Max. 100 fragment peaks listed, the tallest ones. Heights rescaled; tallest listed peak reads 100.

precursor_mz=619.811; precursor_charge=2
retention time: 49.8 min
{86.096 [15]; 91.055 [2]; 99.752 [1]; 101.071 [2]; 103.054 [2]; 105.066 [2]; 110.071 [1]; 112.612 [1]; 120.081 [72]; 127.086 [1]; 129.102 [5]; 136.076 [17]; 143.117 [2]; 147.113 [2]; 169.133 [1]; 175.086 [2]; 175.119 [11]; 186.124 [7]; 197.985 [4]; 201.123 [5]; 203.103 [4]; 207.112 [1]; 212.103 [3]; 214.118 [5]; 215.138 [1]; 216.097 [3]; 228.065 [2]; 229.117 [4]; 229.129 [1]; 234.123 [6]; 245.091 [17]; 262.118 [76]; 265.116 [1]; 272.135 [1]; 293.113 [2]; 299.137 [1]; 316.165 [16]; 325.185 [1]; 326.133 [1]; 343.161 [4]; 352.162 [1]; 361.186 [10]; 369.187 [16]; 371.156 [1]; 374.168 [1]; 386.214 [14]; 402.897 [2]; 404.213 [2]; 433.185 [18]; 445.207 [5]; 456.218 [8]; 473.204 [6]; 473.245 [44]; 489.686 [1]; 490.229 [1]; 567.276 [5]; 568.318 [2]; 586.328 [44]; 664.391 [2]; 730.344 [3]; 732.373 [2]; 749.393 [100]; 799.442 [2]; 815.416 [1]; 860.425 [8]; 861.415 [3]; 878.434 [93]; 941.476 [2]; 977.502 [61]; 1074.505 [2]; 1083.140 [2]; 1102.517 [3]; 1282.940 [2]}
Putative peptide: FNVEYLSPNR
Probability: 99%
Competing matches: none
Molecular formula: C56H83N15O17 | Calculated mass: 1237.6091 Da | Explained intensity: 85% | Cleavages seen: 7 of 9 | Precursor neutral mass: 1237.607 Da | Stretches of unproven order: F1-N2, P8-N9
Fragment ions: 175.119 y1, 386.214 y3, 473.245 y4, 586.328 y5, 749.393 y6, 878.434 y7, 977.502 y8, 262.118 b2, 361.186 b3, 490.229 b4, 272.135 y2-NH3, 369.187 y3-NH3, 456.218 y4-NH3, 568.318 y5-H2O, 860.425 y7-H2O, 861.415 y7-NH3, 245.091 b2-NH3, 473.204 b4-NH3, 234.123 a2, 186.124 NV-CO internal, 201.123 LS internal, 212.103 PN internal, 214.118 NV internal, 229.117 VE internal, 265.116 EY-CO internal, 293.113 EY internal, 299.137 SPN internal, 343.161 NVE internal, 86.096 immonium L/I, 120.081 immonium F, 136.076 immonium Y

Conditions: The sample was prepared from Schistosoma mansoni. Reanalysis of shotgun proteomics data from dissected esophageal fragments of adult Schistosoma mansoni worms, aimed at characterising esophageal gland proteins (such as MEG proteins) as potential vaccine antigens. The original design compared esophageal fragments with the posterior male body as a reference proteome. The sample was digested using trypsin. Analysis was carried out on Q Exactive HF.